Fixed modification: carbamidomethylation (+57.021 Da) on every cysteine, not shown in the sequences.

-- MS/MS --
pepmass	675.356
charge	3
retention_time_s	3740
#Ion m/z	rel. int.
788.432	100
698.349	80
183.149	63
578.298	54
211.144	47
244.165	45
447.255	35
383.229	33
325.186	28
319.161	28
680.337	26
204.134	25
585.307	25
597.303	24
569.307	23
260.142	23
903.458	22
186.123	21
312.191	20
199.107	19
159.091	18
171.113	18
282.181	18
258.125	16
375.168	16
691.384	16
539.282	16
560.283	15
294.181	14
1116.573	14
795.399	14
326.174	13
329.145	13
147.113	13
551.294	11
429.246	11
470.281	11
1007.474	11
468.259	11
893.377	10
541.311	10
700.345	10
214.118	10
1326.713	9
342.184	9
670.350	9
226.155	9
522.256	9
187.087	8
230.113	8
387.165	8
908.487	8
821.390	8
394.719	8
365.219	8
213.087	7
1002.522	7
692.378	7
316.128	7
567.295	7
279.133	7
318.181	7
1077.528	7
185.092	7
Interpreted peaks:
mz,ion
147.113,y1
159.091,imm W
171.113,a2
183.149,internal PI-CO
185.092,internal DP-CO
186.123,y2-H2O
199.107,b2
204.134,y2
211.144,internal PI
213.087,internal DP
214.118,internal NV
258.125,internal AW
260.142,internal MK
282.181,internal PIA
294.181,b3-H2O
312.191,b3
316.128,internal WE
319.161,y3
325.186,internal PIN
329.145,internal NVD
342.184,internal PIM
365.219,b4-H2O
375.168,internal MKD
383.229,b4
387.165,internal AWE
394.719,y7^2+
429.246,y4-H2O
447.255,y4
468.259,internal PIAW
470.281,internal PIMK
539.282,internal PINVD
541.311,a5
551.294,b5-H2O
560.283,y5-H2O
569.307,b5
578.298,y5
585.307,internal PIMKD
597.303,internal PIAWE
670.350,a6
680.337,b6-H2O
691.384,y6
698.349,b6
788.432,y7
795.399,b7
903.458,y8
908.487,b8
1002.522,y9
1116.573,y10
1326.713,y12
Candidate sequences: {"TPIAWEPINVDPIMKDGK": "very high, 98%"}
Mods: none
Chemical formula: C92H146N22O27S
Theoretical neutral mass: 2023.0448 Da
Intensity explained: 86%
Cleavages seen: 16 of 17
Species: Madurella mycetomatis
Observed mass: 2023.046 Da
Residues the ladder does not order: T1-P2

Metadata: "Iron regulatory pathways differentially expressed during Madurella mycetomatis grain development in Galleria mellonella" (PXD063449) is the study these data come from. The sample was obtained from Madurella mycetomatis. Sample conditions: strain: MM55; material: mycelia; treatment: iron limitation; time: 7 days; medium: iron-deplete yeast nitrogen base with glucose and glutamine, pH 6.5; extract: SDS lysate, FASP tryptic digest. Protein cleavage by trypsin. Instrument: Q Exactive; fragmentation: HCD.